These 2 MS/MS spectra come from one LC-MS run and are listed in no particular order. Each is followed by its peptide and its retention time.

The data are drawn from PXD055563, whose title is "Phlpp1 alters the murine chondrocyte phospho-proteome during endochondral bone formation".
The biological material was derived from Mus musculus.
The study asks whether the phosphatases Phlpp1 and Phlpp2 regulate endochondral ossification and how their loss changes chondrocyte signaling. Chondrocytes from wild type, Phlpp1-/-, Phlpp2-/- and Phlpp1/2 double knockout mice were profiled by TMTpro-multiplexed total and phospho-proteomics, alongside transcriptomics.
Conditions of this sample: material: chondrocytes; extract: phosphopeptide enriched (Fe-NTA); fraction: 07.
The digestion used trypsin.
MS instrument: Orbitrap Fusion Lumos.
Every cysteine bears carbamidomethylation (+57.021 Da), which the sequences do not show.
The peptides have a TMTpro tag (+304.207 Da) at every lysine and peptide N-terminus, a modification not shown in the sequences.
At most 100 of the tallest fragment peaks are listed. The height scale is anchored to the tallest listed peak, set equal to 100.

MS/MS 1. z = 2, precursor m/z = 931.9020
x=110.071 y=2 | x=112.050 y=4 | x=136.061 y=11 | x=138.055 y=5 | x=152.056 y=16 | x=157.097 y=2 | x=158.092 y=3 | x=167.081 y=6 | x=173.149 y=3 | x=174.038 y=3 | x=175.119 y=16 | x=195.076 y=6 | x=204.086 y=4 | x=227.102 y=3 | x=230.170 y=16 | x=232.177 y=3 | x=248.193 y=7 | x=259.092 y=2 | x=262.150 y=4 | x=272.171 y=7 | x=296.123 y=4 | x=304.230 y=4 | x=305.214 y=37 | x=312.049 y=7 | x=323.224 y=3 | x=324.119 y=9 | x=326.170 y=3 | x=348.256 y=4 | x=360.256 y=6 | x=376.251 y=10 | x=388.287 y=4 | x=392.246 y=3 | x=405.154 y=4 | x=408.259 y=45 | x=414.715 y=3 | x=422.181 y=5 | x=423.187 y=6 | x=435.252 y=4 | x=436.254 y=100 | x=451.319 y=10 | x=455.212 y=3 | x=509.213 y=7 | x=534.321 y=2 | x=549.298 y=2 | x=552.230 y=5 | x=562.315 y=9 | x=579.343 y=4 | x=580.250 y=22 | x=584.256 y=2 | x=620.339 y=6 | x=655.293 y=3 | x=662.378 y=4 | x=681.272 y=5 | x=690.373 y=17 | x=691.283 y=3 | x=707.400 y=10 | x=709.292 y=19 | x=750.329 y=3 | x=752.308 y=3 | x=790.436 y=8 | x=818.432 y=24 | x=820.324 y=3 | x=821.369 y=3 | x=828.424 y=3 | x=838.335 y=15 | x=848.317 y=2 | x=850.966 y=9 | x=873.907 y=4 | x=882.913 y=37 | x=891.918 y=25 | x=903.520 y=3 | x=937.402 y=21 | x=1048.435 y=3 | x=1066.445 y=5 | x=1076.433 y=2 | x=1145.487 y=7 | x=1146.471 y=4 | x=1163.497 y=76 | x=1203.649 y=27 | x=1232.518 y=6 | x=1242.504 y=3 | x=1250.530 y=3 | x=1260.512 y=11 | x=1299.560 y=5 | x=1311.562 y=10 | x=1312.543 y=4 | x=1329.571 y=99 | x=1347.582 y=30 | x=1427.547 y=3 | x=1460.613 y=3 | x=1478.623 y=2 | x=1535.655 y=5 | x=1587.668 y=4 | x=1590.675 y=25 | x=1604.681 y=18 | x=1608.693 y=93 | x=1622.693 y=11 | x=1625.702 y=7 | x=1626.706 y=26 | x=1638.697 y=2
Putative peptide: MPS[Phospho]PEVEEASCSR
Confidence: very strong, 99%
Peak labels:
y1-NH3 158.092
y1 175.119
int. PE 227.102
int. EE 259.092
y2 262.150
tag ion 305.214
int. PEV 326.170
y3-NH3 405.154
a1 408.259
y3 422.181
b1 436.254
int. PEVE 455.212
y4 509.213
y5 580.250
int. PEVEE 584.256
int. PEVEEA 655.293
y6-H2O 691.283
y6 709.292
y7-H2O 820.324
b5-H3PO4 828.424
y7 838.335
prec-H3PO4^2+ 882.913
y8 937.402
y9-H2O 1048.435
y9 1066.445
y10-H2O 1145.487
y10-NH3 1146.471
y10 1163.497
y11-H3PO4 1232.518
y12-H3PO4 1329.571
y12 1427.547
tR = 62.8 min

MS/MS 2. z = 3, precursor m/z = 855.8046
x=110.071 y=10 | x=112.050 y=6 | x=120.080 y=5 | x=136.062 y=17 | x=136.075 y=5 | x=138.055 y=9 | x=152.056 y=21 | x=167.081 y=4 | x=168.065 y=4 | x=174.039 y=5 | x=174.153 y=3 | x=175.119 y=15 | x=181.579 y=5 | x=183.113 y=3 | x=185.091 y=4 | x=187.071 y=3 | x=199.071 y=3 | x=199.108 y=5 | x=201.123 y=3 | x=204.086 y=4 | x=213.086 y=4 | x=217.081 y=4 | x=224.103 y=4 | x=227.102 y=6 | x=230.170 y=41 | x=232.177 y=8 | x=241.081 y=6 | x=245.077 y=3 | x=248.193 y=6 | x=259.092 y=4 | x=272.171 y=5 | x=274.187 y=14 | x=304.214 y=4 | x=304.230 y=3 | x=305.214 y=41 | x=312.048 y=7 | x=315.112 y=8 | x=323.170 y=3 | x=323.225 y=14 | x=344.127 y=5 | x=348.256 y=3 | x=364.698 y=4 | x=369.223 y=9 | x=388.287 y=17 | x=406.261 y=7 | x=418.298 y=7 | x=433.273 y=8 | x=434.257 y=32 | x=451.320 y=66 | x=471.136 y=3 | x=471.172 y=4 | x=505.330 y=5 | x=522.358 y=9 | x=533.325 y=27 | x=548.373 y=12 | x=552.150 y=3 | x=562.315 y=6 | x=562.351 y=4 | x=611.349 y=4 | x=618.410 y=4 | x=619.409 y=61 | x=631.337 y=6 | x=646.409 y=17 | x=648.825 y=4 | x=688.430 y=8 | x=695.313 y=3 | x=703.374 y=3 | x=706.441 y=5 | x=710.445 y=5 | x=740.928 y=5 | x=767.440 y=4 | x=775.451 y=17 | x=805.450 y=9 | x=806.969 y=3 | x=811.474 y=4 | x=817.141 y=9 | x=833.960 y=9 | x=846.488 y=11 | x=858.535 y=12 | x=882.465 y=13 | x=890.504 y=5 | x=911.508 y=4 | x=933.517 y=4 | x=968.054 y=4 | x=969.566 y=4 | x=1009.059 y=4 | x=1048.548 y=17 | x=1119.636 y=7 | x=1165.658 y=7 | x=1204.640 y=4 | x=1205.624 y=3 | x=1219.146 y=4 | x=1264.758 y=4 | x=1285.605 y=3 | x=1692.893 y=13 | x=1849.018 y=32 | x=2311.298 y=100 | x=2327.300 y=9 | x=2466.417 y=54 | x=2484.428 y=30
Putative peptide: EVIEASDKEGLS[Phospho]PAK
Confidence: very strong, 99%
Peak labels:
tag ion 305.214
a1 406.261
b1 434.257
y1 451.320
a2 505.330
y2 522.358
b2 533.325
a3 618.410
y3 619.409
b3 646.409
y4-H3PO4 688.430
y8-H3PO4^2+ 710.445
b8^2+ 740.928
b4 775.451
b9^2+ 805.450
y10-H3PO4^2+ 811.474
b10^2+ 833.960
b5 846.488
y6-H3PO4 858.535
y5-NH3 882.465
b11^2+ 890.504
y12-H3PO4^2+ 911.508
b6 933.517
y13-H3PO4^2+ 968.054
b14-H3PO4^2+ 1009.059
b7 1048.548
b12-H3PO4 1849.018
tR = 75.2 min